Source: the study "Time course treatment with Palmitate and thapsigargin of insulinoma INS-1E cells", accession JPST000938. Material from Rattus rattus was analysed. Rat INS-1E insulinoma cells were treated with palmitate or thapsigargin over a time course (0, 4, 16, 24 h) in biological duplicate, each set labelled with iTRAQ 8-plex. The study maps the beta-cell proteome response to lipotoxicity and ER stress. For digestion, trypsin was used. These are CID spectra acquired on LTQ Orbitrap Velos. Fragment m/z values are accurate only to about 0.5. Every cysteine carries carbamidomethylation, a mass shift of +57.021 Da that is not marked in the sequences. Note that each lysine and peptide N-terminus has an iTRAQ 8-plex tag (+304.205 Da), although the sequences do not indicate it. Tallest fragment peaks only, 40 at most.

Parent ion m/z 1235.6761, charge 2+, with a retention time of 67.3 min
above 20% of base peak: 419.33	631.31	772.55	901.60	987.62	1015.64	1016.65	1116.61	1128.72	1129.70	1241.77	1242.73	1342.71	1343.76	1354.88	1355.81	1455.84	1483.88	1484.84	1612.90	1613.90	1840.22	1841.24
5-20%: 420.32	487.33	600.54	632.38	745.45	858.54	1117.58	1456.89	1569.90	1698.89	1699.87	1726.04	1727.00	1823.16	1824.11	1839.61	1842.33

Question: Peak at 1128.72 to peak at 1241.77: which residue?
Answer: Taking the difference yields 113.05, in agreement with leucine or isoleucine (L/I), residue mass 113.08.

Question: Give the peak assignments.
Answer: [(487.33, "y5"), (600.54, "y6 +L"), (772.55, "y8 +TA"), (901.60, "y9 +E"), (1015.64, "y10 +N"), (1128.72, "y11 +L"), (1241.77, "y12 +L"), (1354.88, "y13 +L"), (1483.88, "y14 +E"), (1612.90, "y15 +E"), (1726.04, "y16 +L"), (1840.22, "y17 +N"), (419.33, "b1 +N"), (631.31, "b3 +PD"), (745.45, "b4 +N"), (858.54, "b5 +L"), (987.62, "b6 +E"), (1116.61, "b7 +E"), (1342.71, "b9 +LL"), (1455.84, "b10 +L"), (1569.90, "b11 +N"), (1698.89, "b12 +E"), (1823.16, "y17-NH3"), (420.32, "b1 isotope"), (632.38, "b3 isotope"), (1016.65, "y10 isotope"), (1117.58, "b7 isotope"), (1129.70, "y11 isotope"), (1242.73, "y12 isotope"), (1343.76, "b9 isotope"), (1355.81, "y13 isotope"), (1456.89, "b10 isotope"), (1484.84, "y14 isotope"), (1613.90, "y15 isotope"), (1699.87, "b12 isotope"), (1727.00, "y16 isotope"), (1824.11, "y17-NH3 isotope"), (1841.24, "y17 isotope")]

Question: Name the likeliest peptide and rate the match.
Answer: NPDNLEELLLNETALGALAR
Confidence in the match: very strong

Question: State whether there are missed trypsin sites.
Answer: The peptide contains none.

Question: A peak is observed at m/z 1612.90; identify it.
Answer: Ion y15 is the peak at m/z 1612.90: the last 15 residues (EELLLNETALGALAR), charge 1+.